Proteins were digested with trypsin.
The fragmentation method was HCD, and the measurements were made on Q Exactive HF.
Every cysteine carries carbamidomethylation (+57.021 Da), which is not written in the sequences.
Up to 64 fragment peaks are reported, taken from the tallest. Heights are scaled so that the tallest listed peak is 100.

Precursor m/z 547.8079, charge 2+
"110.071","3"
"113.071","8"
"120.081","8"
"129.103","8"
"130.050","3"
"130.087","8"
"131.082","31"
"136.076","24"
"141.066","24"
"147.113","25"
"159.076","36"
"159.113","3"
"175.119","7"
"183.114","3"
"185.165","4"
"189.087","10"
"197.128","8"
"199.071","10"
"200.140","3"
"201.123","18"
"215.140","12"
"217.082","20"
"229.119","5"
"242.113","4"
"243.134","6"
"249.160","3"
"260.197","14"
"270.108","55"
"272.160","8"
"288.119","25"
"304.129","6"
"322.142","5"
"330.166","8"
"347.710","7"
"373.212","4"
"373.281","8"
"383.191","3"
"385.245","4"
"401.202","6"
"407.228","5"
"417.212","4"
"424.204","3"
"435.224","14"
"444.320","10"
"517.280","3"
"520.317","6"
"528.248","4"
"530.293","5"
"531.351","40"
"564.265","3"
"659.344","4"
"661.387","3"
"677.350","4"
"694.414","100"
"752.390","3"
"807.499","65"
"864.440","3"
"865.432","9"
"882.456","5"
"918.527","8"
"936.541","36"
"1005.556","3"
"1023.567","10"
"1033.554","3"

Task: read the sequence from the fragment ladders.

The precursor has m/z 547.8079 and charge 2+, which gives a neutral mass of 1093.601 Da.

y-ion ladder, read starting at the C-terminus, from H2O plus a proton (19.018):
y1 147.113: +128.095 = K
y2 260.197: +113.084 = L/I
y3 373.281: +113.084 = L/I
y4 444.320: +71.039 = A
y5 531.351: +87.031 = S
y6 694.414: +163.063 = Y
y7 807.499: +113.085 = L/I
y8 936.541: +129.042 = E
y9 1023.567: +87.026 = S
Whole peptide (MH+) minus the last y ion: 71.04 = A

b ladder from the N-terminus, baseline proton = 1.007:
b2 159.076: +158.069 = a gap that may be A + S, or G + T (this step gives no order)
b3 288.119: +129.043 = E
b4 401.202: +113.083 = L/I
b5 564.265: +163.063 = Y

Match = ASELYSALIK, mass (calc.) = 1093.602 Da. Note that the steps do not separate L from I.

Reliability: 0.99
Peak labels:
147.11 y1
260.20 y2
373.28 y3
444.32 y4
531.35 y5
694.41 y6
347.71 y6^2
807.50 y7
936.54 y8
1023.57 y9
159.08 b2
288.12 b3
401.20 b4
564.27 b5
129.10 y1-H2O
130.09 y1-NH3
918.53 y8-H2O
1005.56 y9-H2O
141.07 b2-H2O
270.11 b3-H2O
383.19 b4-H2O
131.08 a2
189.09 int(SE-CO)
199.07 int(SE-H2O)
215.14 int(EL-CO)
217.08 int(SE)
243.13 int(EL)
272.16 int(SAL)
304.13 int(YSA-H2O)
322.14 int(YSA)
330.17 int(SEL)
385.25 int(SALI)
435.22 int(LYSA)
136.08 immonium Y